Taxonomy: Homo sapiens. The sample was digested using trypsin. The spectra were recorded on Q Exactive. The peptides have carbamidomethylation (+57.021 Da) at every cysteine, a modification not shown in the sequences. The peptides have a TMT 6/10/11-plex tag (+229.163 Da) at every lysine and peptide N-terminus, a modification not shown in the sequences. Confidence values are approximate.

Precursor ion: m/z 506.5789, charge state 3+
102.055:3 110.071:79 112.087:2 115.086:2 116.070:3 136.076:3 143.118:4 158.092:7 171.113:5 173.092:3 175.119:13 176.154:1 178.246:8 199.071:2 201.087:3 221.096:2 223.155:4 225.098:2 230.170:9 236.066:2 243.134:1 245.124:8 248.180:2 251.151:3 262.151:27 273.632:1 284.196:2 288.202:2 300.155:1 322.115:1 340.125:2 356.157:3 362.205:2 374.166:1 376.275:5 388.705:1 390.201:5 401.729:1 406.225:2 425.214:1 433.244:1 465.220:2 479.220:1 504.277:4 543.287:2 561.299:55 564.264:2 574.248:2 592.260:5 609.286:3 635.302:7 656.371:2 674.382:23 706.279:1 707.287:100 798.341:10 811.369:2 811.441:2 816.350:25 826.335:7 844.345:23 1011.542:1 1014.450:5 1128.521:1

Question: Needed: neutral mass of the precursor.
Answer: In daltons, 1516.715, from (m/z − 1.00728) × 3.

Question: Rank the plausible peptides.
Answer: CDSDHLGLESR
Conf.: very strong, 99%

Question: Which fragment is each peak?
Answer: 102.06 [immonium E] | 110.07 [immonium H] | 112.09 [immonium R-NH3] | 143.12 [internal LG-CO] | 158.09 [y_1-NH3] | 171.11 [internal LG] | 175.12 [y_1] | 223.16 [internal HL-CO] | 230.17 [whole tag] | 243.13 [internal LE] | 245.12 [y_2-NH3] | 251.15 [internal HL] | 262.15 [y_2] | 284.20 [internal LGL] | 300.16 [internal GLE] | 322.12 [internal SDH-H2O] | 340.13 [internal SDH] | 362.21 [a_1] | 374.17 [y_3-NH3] | 390.20 [b_1] | 406.23 [y_7^2+] | 479.22 [b_6^2+] | 504.28 [y_4] | 543.29 [y_5-H2O] | 561.30 [y_5] | 574.25 [b_3-H2O] | 592.26 [b_3] | 656.37 [y_6-H2O] | 674.38 [y_6] | 707.29 [b_4] | 811.44 [y_7] | 816.35 [a_5] | 826.34 [b_5-H2O] | 844.35 [b_5] | 1014.45 [b_7] | 1128.52 [y_10]